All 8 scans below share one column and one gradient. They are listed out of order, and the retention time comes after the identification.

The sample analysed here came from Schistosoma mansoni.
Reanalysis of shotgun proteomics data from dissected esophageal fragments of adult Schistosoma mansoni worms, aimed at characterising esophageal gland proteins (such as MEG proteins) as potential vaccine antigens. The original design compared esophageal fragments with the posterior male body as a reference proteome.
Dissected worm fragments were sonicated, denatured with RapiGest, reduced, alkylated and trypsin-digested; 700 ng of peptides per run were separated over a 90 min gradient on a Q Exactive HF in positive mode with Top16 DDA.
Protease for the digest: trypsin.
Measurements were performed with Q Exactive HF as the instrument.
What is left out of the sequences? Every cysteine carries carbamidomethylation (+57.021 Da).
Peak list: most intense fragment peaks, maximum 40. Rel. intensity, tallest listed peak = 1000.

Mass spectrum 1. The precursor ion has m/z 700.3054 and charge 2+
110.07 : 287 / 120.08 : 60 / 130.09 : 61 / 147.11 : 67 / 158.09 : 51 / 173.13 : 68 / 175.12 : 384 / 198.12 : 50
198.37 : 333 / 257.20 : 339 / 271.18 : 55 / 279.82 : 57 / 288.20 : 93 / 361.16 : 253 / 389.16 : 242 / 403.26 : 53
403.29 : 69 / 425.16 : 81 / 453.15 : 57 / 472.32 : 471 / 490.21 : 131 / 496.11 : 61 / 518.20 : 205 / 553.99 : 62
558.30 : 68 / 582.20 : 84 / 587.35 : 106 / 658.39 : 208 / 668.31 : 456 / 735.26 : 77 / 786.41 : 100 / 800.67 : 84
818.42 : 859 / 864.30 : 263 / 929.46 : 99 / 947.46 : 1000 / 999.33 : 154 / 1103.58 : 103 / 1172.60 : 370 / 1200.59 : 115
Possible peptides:
- (-17.03)-QGM(+15.99)HECADAILR	99%
Interpreted peaks: 947.46: y(8), 818.42: y(7), 472.32: y(4), 668.31: precursor-CH4SO^2, 175.12: y(1), 110.07: H immonium, 864.30: b(8)-CH4SO, 389.16: b(4)-CH4SO, 658.39: y(6), 518.20: b(5)-CH4SO, 999.33: b(9), 587.35: y(5), 929.46: y(8)-H2O, 288.20: y(2), 582.20: b(5), 425.16: a(4), 453.15: b(4), 271.18: y(2)-NH3, 158.09: y(1)-NH3
RT (min): 38.6

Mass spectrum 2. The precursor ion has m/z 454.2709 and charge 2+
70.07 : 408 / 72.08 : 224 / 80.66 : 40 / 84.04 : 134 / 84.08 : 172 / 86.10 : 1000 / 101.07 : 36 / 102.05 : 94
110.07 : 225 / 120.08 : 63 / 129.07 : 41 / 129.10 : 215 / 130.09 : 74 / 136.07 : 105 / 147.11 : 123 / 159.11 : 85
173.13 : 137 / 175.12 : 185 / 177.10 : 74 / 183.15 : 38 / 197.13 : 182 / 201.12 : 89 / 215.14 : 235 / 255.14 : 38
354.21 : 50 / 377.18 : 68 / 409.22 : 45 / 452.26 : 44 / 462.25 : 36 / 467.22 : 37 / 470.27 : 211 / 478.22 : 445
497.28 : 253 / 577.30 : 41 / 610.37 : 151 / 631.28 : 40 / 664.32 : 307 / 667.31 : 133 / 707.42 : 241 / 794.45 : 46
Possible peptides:
- ISPLHNVK	99%
Interpreted peaks: 86.10: L/I immonium, 70.07: P immonium, 497.28: y(4), 707.42: y(6), 110.07: H immonium, 72.08: V immonium, 129.10: y(1)-H2O, 84.08: K-NH3 immonium, 610.37: y(5), 173.13: a(2), 147.11: y(1), 201.12: b(2), 130.09: y(1)-NH3, 354.21: y(6)^2, 794.45: y(7), 462.25: internal PLHN
RT (min): 26.2

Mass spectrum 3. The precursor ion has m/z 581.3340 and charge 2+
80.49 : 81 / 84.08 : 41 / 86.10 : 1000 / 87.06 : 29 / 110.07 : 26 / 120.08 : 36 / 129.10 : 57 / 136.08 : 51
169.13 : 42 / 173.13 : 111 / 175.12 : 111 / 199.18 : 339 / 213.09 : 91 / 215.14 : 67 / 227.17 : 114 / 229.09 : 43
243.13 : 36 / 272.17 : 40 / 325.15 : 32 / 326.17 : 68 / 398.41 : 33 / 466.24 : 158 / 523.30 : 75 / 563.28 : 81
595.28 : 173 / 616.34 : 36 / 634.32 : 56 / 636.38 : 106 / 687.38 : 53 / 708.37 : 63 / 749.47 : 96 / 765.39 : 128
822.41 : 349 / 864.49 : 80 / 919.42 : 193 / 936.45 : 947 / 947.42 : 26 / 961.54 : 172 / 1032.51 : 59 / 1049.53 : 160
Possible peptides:
- SLPDILYGKR	99%
Interpreted peaks: 86.10: L/I immonium, 961.54: y(8), 175.12: y(1), 173.13: a(2), 636.38: y(5), 749.47: y(6), 864.49: y(7), 523.30: y(4), 326.17: internal LPD, 136.08: Y immonium, 84.08: K-NH3 immonium
Apparently also in the isolation window: ILNGGIESGFR (2+, m/z 581.81): 227.17: b(2), 466.24: y(4), 595.28: y(5), 708.37: y(6), 765.39: y(7), 822.41: y(8), 936.45: y(9), 1049.53: y(10)
RT (min): 46.4

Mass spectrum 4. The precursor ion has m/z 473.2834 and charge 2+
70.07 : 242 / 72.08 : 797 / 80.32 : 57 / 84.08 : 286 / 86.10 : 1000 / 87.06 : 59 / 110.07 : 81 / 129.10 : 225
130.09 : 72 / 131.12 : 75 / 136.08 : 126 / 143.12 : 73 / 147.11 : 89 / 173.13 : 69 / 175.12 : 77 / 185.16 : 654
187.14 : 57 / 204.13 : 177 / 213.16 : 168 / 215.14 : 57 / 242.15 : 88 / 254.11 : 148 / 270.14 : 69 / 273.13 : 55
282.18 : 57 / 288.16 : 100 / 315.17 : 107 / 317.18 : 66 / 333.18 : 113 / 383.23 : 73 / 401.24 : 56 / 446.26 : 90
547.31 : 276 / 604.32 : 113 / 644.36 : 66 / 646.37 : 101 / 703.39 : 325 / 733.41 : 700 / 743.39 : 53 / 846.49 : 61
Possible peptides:
- VLSVTLEGK	99%
Interpreted peaks: 86.10: L/I immonium, 72.08: V immonium, 733.41: y(7), 185.16: a(2), 84.08: K-NH3 immonium, 547.31: y(5), 129.10: y(1)-H2O, 204.13: y(2), 213.16: b(2), 333.18: y(3), 315.17: y(3)-H2O, 646.37: y(6), 288.16: internal SVT, 446.26: y(4), 147.11: y(1), 130.09: y(1)-NH3, 270.14: internal SVT-H2O, 846.49: y(8), 282.18: b(3)-H2O, 215.14: internal TL, 187.14: internal TL-CO, 401.24: internal LSVT
RT (min): 40.4

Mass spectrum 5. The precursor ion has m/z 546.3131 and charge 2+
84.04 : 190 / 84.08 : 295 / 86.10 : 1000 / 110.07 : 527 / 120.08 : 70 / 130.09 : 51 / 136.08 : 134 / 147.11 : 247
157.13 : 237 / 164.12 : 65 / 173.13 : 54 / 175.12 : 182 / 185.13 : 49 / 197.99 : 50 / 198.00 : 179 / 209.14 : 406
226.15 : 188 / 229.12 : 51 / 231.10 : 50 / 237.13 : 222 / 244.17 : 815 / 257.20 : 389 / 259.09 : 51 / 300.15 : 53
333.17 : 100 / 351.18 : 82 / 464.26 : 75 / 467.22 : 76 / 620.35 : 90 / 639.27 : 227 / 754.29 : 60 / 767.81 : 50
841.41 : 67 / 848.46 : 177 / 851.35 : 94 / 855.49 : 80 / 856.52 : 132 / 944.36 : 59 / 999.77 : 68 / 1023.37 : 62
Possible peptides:
- HVNIGVLDPK	99%
Interpreted peaks: 86.10: L/I immonium, 244.17: y(2), 110.07: H immonium, 209.14: a(2), 84.08: K-NH3 immonium, 147.11: y(1), 237.13: b(2), 226.15: y(2)-H2O, 848.46: b(8), 333.17: b(3)-H2O, 620.35: b(6), 351.18: b(3), 855.49: y(8), 464.26: b(4), 229.12: internal LD, 130.09: y(1)-NH3
RT (min): 37.7

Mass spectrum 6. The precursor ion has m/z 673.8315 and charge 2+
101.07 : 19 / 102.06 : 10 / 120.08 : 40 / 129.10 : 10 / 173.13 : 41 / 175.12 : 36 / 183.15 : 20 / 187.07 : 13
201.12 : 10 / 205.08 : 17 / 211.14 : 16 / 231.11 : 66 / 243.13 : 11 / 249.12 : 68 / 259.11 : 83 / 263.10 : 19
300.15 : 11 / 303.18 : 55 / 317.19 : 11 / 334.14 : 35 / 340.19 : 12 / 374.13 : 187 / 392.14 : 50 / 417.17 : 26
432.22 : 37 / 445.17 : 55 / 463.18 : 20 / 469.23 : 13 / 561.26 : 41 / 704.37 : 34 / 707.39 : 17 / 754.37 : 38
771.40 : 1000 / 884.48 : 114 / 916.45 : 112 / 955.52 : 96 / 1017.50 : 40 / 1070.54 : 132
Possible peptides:
- EFDALPIEEQR	99%
Interpreted peaks: 771.40: y(6), 374.13: b(3)-H2O, 1070.54: y(9), 884.48: y(7), 955.52: y(8), 259.11: b(2)-H2O, 249.12: a(2), 303.18: y(2), 445.17: b(4)-H2O, 392.14: b(3), 561.26: y(4), 120.08: F immonium, 754.37: y(6)-NH3, 432.22: y(3), 175.12: y(1), 334.14: internal FDA, 183.15: internal LP-CO, 463.18: b(4), 101.07: Q immonium, 263.10: internal FD, 211.14: internal LP, 187.07: internal DA, 469.23: internal PIEE, 340.19: internal PIE, 243.13: internal IE, 300.15: internal DAL, 102.06: a(1)
RT (min): 53.5

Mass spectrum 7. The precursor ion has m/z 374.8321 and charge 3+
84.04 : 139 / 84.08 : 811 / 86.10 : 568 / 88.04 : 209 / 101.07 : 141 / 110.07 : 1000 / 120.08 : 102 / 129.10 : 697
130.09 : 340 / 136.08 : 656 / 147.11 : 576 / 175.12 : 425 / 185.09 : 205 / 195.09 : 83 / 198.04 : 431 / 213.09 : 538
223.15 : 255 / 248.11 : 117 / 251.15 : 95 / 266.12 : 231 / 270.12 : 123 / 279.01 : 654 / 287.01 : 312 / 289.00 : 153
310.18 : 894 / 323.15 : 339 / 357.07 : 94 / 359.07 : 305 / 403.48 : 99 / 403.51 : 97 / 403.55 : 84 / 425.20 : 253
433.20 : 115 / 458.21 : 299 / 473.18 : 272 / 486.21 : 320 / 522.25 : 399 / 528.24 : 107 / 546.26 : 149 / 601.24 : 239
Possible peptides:
- GAHGYDPDYK	99%
Interpreted peaks: 110.07: H immonium, 310.18: y(2), 84.08: K-NH3 immonium, 129.10: y(1)-H2O, 136.08: Y immonium, 147.11: y(1), 213.09: internal DP, 522.25: y(4), 130.09: y(1)-NH3, 323.15: b(4), 486.21: b(5), 458.21: a(5), 473.18: internal HGYD, 425.20: y(3), 601.24: b(6), 266.12: b(3), 88.04: D immonium, 185.09: internal DP-CO, 101.07: a(2), 248.11: b(3)-H2O, 195.09: internal HG
RT (min): 21.9

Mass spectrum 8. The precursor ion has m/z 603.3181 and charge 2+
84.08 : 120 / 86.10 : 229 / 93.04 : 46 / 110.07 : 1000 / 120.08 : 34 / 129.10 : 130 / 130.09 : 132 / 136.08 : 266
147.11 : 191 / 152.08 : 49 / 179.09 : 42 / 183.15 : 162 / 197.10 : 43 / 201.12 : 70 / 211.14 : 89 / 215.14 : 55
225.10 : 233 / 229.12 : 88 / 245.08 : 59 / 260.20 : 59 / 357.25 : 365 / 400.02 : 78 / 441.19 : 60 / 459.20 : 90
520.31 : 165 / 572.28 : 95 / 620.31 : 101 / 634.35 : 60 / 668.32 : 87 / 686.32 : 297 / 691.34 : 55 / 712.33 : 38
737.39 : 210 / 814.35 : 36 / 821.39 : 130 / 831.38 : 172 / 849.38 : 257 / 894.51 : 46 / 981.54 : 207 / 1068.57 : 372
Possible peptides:
- HSSFINYPIK	99%
Interpreted peaks: 110.07: H immonium, 1068.57: y(9), 357.25: y(3), 686.32: b(6), 136.08: Y immonium, 849.38: b(7), 225.10: b(2), 86.10: L/I immonium, 981.54: y(8), 147.11: y(1), 831.38: b(7)-H2O, 520.31: y(4), 183.15: internal PI-CO, 130.09: y(1)-NH3, 821.39: a(7), 129.10: y(1)-H2O, 84.08: K-NH3 immonium, 572.28: b(5), 459.20: b(4), 211.14: internal PI, 668.32: b(6)-H2O, 441.19: b(4)-H2O, 634.35: y(5), 260.20: y(2), 894.51: y(7), 197.10: a(2), 120.08: F immonium
RT (min): 40.8